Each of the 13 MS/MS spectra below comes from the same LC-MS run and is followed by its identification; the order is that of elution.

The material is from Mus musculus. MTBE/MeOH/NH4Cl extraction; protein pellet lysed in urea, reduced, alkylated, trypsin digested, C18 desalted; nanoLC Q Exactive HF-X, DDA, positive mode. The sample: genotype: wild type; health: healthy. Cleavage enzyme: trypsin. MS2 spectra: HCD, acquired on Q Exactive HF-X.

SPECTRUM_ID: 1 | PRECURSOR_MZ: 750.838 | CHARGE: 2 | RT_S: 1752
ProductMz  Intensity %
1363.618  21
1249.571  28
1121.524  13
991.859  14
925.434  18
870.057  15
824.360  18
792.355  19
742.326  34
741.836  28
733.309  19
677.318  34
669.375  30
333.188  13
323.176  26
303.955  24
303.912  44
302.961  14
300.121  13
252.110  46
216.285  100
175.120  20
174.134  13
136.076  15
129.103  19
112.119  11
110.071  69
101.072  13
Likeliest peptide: HNGSAELDGSAESAR
Certainty: fairly confident, 90%
Cleavages seen: 6 of 14 | Protein match: Plakophilin-3 (Pkp3, Q9QY23)
What each peak is: 175.120 y1 +R | 333.188 y3 +SA | 677.318 y7 | 792.355 y8 +D | 1249.571 y13 | 1363.618 y14 +N | 252.110 b2 +HN | 824.360 b8 | 741.836 parent-H2O²⁺ | 742.326 parent-NH3²⁺ | 110.071 imm H

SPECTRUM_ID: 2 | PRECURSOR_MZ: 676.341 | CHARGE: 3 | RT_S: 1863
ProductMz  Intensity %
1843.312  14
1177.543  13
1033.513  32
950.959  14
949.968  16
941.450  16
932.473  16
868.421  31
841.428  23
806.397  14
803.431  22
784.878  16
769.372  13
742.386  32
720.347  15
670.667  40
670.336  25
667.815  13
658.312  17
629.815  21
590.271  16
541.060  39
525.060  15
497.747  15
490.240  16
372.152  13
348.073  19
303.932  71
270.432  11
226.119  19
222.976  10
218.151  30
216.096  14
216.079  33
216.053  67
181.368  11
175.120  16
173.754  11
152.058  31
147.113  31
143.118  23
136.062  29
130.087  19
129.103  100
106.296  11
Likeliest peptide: KGPENKDPQTESQQLEAK
Certainty: fairly confident, 90%
Cleavages seen: 8 of 17 | Protein match: BAG family molecular chaperone regulator 3 (Bag3, Q9JLV1)
What each peak is: 147.113 y1 +K | 218.151 y2 +A | 803.431 y7 | 932.473 y8 +E | 1033.513 y9 +T | 629.815 y11²⁺ +PQ | 949.968 y17²⁺ | 769.372 b7 | 497.747 b9²⁺ +PQ | 720.347 b13²⁺ | 129.103 y1-H2O | 130.087 y1-NH3 | 742.386 y13-H2O²⁺ | 941.450 y17-NH3²⁺ | 670.336 parent-H2O³⁺ | 670.667 parent-NH3³⁺

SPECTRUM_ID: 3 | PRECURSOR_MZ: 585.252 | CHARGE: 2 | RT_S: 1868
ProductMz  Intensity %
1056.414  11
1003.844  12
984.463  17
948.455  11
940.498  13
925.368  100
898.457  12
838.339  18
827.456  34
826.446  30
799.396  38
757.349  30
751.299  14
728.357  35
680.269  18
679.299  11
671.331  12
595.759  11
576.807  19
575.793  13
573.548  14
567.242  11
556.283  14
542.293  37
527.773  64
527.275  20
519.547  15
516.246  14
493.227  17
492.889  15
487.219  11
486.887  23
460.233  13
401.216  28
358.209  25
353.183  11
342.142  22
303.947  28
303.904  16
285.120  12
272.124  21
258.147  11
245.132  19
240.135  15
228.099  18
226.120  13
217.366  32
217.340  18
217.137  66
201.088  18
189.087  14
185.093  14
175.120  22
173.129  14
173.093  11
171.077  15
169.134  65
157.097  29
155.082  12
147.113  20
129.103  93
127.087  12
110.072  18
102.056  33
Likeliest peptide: LMSSAEESC(+57.02)R
Certainty: confident, 99%
Cleavages seen: 6 of 9 | Protein match: Integrator complex subunit 1 (Ints1, Q6P4S8)
What each peak is: 175.120 y1 +R | 680.269 y5 | 751.299 y6 +A | 838.339 y7 +S | 925.368 y8 +S | 1056.414 y9 +M | 245.132 b2 +LM | 217.137 a2 | 102.056 imm E

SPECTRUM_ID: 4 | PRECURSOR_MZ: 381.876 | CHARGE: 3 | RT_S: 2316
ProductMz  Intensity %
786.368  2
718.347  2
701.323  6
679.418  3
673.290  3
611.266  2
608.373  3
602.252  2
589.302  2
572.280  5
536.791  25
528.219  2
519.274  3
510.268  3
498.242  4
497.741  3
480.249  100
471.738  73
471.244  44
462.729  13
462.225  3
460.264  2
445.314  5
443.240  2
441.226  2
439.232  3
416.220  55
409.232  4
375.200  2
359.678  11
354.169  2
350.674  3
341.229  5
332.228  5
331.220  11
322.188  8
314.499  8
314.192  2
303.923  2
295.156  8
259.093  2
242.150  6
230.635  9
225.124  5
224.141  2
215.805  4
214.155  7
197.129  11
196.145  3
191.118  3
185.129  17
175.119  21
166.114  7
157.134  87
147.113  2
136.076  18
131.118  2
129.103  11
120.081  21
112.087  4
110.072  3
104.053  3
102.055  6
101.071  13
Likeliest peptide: ALQLEEERR
Certainty: confident, 99%
Cleavages seen: 8 of 8 | Protein match: Ezrin (Ezr, P26040)
What each peak is: 175.119 y1 +R | 331.220 y2 +R | 166.114 y2²⁺ | 460.264 y3 +E | 230.635 y3²⁺ | 589.302 y4 +E | 295.156 y4²⁺ | 718.347 y5 +E | 359.678 y5²⁺ | 416.220 y6²⁺ +L | 480.249 y7²⁺ +Q | 536.791 y8²⁺ +L | 185.129 b2 +AL | 314.192 y2-NH3 | 443.240 y3-NH3 | 572.280 y4-NH3 | 701.323 y5-NH3 | 350.674 y5-H2O²⁺ | 471.244 y7-H2O²⁺ | 471.738 y7-NH3²⁺ | 157.134 a2 | 214.155 int. LQ-CO | 242.150 int. LQ | 259.093 int. EE | 101.071 imm Q | 102.055 imm E | 112.087 imm R-NH3

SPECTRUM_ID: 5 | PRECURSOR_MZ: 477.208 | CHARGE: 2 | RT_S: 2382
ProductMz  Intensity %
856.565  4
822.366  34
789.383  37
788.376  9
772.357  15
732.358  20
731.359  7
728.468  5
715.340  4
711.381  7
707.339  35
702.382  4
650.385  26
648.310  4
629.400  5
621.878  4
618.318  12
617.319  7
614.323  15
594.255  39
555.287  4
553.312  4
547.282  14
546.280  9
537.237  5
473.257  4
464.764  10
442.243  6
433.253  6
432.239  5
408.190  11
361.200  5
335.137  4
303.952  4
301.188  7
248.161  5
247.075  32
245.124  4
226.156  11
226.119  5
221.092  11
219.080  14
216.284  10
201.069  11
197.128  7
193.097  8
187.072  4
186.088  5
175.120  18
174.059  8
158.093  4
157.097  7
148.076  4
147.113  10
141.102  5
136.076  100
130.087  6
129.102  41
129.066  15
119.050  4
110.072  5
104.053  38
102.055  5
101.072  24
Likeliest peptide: MDLGEC(+57.02)TK
Certainty: confident, 99%
Cleavages seen: 7 of 7 | Protein match: Putative RNA-binding protein Luc7-like 1 (Luc7l, Q9CYI4)
What each peak is: 147.113 y1 +K | 248.161 y2 +T | 408.190 y3 +C(+57.02) | 537.237 y4 +E | 594.255 y5 +G | 707.339 y6 +L | 822.366 y7 +D | 247.075 b2 +MD | 129.102 y1-H2O | 130.087 y1-NH3 | 219.080 a2 | 102.055 imm E | 104.053 imm M
Likely also present: YGNANAWR (2+, m/z 476.23): 175.120 y1 | 221.092 b2 | 335.137 b3 | 361.200 y2 | 432.239 y3 | 546.280 y4 | 617.319 y5 | 731.359 y6 | 788.376 y7

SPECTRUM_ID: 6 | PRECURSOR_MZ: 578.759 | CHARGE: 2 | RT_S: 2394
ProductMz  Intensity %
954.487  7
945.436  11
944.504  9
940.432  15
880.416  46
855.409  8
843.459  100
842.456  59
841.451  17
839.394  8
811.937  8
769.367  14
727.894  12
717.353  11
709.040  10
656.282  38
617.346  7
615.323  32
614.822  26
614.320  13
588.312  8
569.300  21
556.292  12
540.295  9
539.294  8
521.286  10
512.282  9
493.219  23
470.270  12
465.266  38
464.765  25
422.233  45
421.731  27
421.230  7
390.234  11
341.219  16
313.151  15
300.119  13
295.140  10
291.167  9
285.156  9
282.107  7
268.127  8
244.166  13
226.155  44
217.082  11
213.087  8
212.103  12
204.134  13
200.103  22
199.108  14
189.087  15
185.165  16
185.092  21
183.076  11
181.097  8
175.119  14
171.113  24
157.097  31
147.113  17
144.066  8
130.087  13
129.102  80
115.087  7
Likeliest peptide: DTGNLYC(+57.02)TGR
Certainty: fairly confident, 90%
Cleavages seen: 5 of 9 | Protein match: Desmocollin-2 (Dsc2, P55292)
What each peak is: 175.119 y1 +R | 493.219 y4 +C(+57.02)TG | 656.282 y5 +Y | 769.367 y6 +L | 940.432 y8 +GN | 217.082 b2 +DT | 189.087 a2

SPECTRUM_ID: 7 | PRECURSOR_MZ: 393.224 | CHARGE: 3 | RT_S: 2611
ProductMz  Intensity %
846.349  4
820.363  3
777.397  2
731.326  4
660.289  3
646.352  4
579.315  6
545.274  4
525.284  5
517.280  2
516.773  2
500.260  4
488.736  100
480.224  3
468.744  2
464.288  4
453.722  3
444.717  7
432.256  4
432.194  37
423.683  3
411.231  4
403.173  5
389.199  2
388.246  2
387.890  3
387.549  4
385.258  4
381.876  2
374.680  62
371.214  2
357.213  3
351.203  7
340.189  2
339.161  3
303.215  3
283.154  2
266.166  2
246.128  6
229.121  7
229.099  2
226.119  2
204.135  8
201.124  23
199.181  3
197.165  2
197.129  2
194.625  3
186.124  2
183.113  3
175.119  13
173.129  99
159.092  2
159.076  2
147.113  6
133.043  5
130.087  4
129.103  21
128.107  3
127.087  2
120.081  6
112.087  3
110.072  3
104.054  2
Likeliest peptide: KLDNKDLFGK
Certainty: fairly confident, 90%
Cleavages seen: 8 of 9 | Protein match: Copine-3 (Cpne3, Q8BT60)
What each peak is: 147.113 y1 +K | 204.135 y2 +G | 351.203 y3 +F | 464.288 y4 +L | 579.315 y5 +D | 411.231 y7²⁺ +NK | 468.744 y8²⁺ +D | 525.284 y9²⁺ +L | 357.213 b3 +KLD | 129.103 y1-H2O | 130.087 y1-NH3 | 186.124 y2-H2O | 516.773 y9-NH3²⁺ | 340.189 b3-NH3 | 387.549 parent-NH3³⁺ | 120.081 imm F

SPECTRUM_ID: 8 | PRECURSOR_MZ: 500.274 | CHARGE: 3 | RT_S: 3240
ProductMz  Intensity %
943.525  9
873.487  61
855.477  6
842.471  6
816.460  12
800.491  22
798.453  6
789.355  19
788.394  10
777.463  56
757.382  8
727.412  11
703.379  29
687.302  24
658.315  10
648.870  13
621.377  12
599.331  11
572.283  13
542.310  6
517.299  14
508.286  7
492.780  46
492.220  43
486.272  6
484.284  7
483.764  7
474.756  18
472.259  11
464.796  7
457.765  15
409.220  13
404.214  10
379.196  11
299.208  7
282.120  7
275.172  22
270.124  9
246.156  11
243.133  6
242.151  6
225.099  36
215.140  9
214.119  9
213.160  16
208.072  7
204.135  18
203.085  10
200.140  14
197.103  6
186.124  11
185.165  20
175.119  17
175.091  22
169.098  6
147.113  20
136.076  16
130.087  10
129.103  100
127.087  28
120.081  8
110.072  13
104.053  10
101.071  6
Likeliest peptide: AMVNLQIQKDNPK
Certainty: fairly confident, 90%
Cleavages seen: 5 of 12 | Protein match: CDGSH iron-sulfur domain-containing protein 1 (Cisd1, Q91WS0)
What each peak is: 147.113 y1 +K | 842.471 y7 | 542.310 y9²⁺ +LQ | 599.331 y10²⁺ +N | 648.870 y11²⁺ +V | 203.085 b2 +AM | 129.103 y1-H2O | 130.087 y1-NH3 | 175.091 a2 | 101.071 imm Q | 104.053 imm M

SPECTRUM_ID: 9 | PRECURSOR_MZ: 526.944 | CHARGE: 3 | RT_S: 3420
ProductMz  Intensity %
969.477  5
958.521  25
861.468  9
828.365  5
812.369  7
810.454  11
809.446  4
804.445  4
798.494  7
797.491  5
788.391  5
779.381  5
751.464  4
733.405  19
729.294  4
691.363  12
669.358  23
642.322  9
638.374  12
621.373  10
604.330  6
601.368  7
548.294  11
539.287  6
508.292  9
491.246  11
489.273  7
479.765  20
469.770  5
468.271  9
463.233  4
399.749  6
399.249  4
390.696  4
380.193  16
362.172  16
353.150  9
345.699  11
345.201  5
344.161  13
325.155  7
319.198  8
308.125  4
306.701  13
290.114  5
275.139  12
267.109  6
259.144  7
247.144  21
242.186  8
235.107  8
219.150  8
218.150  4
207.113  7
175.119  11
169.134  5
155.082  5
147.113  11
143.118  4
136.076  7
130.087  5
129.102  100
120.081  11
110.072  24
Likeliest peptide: NQDHYAVLGLGHVR
Certainty: fairly confident, 90%
Cleavages seen: 5 of 13 | Protein match: DnaJ homolog subfamily C member 2 (Dnajc2, P54103)
What each peak is: 175.119 y1 +R | 468.271 y4 +GHV | 638.374 y6 +GL | 751.464 y7 +L | 729.294 b6 | 828.365 b7 +V | 110.072 imm H | 136.076 imm Y
Likely also present: IKIEHPGLSIGDTAK (3+, m/z 526.97): 147.113 y1 | 218.150 y2 | 242.186 b2 | 319.198 y3 | 491.246 y5 | 604.330 y6 | 621.373 b5 | 691.363 y7 | 804.445 y8 | 861.468 y9 | 958.521 y10

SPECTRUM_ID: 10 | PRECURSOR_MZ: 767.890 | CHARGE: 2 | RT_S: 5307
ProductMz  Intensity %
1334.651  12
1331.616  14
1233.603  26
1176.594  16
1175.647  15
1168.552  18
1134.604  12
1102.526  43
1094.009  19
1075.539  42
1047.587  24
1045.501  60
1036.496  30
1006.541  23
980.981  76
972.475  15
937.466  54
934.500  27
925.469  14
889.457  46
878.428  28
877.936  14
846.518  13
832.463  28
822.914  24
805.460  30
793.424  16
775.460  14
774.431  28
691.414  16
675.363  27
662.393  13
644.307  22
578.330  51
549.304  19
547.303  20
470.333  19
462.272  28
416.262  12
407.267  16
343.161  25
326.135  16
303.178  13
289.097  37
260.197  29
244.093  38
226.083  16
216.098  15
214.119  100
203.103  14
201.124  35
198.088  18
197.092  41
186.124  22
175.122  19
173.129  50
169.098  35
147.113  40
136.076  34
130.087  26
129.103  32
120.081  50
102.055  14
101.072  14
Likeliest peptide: SLTGTWDVQMLQR
Certainty: confident, 99%
Cleavages seen: 11 of 12 | Protein match: Epididymis-specific alpha-mannosidase (Man2b2, O54782)
What each peak is: 175.122 y1 +R | 303.178 y2 +Q | 416.262 y3 +L | 547.303 y4 +M | 675.363 y5 +Q | 774.431 y6 +V | 889.457 y7 +D | 1075.539 y8 +W | 1176.594 y9 +T | 1233.603 y10 +G | 1334.651 y11 +T | 201.124 b2 +SL | 173.129 a2 | 101.072 imm Q
Likely also present: GC(+57.02)ALQC(+57.02)AILSPAFK (2+, m/z 768.39): 147.113 y1 | 289.097 b3 | 462.272 y4 | 549.304 y5 | 662.393 y6 | 1006.541 y9 | 1134.604 y10

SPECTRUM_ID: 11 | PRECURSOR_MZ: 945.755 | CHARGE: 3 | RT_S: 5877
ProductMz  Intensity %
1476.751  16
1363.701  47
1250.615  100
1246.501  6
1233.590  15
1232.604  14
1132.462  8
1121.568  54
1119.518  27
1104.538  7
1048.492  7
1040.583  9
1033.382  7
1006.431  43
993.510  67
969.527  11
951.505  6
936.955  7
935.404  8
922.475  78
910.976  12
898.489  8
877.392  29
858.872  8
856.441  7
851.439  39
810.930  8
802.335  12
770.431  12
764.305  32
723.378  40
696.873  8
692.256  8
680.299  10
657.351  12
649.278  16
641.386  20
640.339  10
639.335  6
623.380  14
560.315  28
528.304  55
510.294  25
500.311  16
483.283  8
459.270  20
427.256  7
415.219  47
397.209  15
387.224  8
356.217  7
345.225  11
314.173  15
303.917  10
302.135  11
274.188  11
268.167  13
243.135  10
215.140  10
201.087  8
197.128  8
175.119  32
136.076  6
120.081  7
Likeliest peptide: GRESDM(+15.99)PDEVNIDELLELDSEEER
Certainty: confident, 99%
Cleavages seen: 11 of 23 | Protein match: Protein phosphatase 1 regulatory subunit 14A (Ppp1r14a, Q91VC7)
What each peak is: 175.119 y1 +R | 649.278 y5 | 764.305 y6 +D | 877.392 y7 +L | 1006.431 y8 +E | 1119.518 y9 +L | 1232.604 y10 +L | 1033.382 b9 | 1132.462 b10 +V | 1246.501 b11 +N | 680.299 b12²⁺ +I | 802.335 b14²⁺ +DE | 858.872 b15²⁺ +L | 356.217 int. ELL

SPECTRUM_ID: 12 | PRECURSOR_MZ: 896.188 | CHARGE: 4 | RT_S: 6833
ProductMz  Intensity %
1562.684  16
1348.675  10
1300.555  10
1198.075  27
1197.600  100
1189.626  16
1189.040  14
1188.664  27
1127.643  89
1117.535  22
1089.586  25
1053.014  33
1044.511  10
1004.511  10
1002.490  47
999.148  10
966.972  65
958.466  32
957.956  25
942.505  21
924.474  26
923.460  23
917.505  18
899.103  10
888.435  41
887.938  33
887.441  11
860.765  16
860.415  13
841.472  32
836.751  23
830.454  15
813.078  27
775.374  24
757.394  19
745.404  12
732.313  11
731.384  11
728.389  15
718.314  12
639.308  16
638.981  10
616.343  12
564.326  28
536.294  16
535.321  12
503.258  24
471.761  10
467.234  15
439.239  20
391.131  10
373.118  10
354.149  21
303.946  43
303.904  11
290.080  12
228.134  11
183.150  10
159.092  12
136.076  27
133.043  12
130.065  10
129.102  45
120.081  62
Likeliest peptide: KIEDELITFVC(+57.02)ETASATC(+57.02)PMVHKDGVDLAGFK
Certainty: fairly confident, 90%
Cleavages seen: 13 of 31 | Protein match: Collagen alpha-1(XIV) chain (Col14a1, Q80X19)
What each peak is: 535.321 y5 | 757.394 y14²⁺ | 887.938 y16²⁺ +TC(+57.02) | 923.460 y17²⁺ +A | 966.972 y18²⁺ +S | 1002.490 y19²⁺ +A | 1053.014 y20²⁺ +T | 1117.535 y21²⁺ +E | 728.389 b6 | 841.472 b7 +I | 942.505 b8 +T | 471.761 b8²⁺ | 1089.586 b9 +F | 1188.664 b10 +V | 1348.675 b11 +C(+57.02) | 129.102 y1-H2O | 957.956 y18-H2O²⁺ | 958.466 y18-NH3²⁺ | 1044.511 y20-NH3²⁺ | 1189.040 y22-NH3²⁺ | 536.294 b9-H2O²⁺ | 860.415 b15-NH3²⁺ | 373.118 int. C(+57.02)ET-H2O | 391.131 int. C(+57.02)ET | 120.081 imm F | 133.043 imm C(cam) | 888.435 y16²⁺+i
Likely also present: SC(+57.02)HTGLGWSAGWYVPLSTLLPSGSR (3+, m/z 897.11): 503.258 y5 | 616.343 y6 | 917.505 y9 | 1127.643 y11 | 1300.555 b12 | 1562.684 b14

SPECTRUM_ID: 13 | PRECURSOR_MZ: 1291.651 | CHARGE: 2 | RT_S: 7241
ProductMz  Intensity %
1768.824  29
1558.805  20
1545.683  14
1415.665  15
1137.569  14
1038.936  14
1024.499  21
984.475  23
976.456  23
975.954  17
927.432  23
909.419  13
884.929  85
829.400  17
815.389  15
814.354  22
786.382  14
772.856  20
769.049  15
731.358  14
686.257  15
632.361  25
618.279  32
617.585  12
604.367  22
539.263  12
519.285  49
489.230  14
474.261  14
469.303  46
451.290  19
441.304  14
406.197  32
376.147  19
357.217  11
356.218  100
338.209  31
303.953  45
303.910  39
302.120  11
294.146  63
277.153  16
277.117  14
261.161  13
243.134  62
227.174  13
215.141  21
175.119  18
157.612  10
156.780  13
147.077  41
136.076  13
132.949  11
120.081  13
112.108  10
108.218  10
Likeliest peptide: ELLLYPC(+57.02)GQQDKLPDYLELFQ
Certainty: fairly confident, 90%
Cleavages seen: 9 of 20 | Protein match: SH2 domain-containing protein 4A (Sh2d4a, Q9D7V1)
What each peak is: 147.077 y1 +Q | 294.146 y2 +F | 927.432 y7 | 1024.499 y8 +P | 1137.569 y9 +L | 975.954 y16²⁺ | 243.134 b2 +EL | 356.218 b3 +L | 469.303 b4 +L | 632.361 b5 +Y | 1558.805 b13 | 277.117 y2-NH3 | 909.419 y7-H2O | 338.209 b3-H2O | 451.290 b4-H2O | 215.141 a2 | 441.304 a4 | 604.367 a5 | 227.174 int. LL | 261.161 int. LF | 277.153 int. LY | 376.147 int. PDY | 406.197 int. YLE | 618.279 int. PDYLE | 686.257 int. PC(+57.02)GQQD | 731.358 int. PDYLEL | 120.081 imm F | 136.076 imm Y | 976.456 y16²⁺+i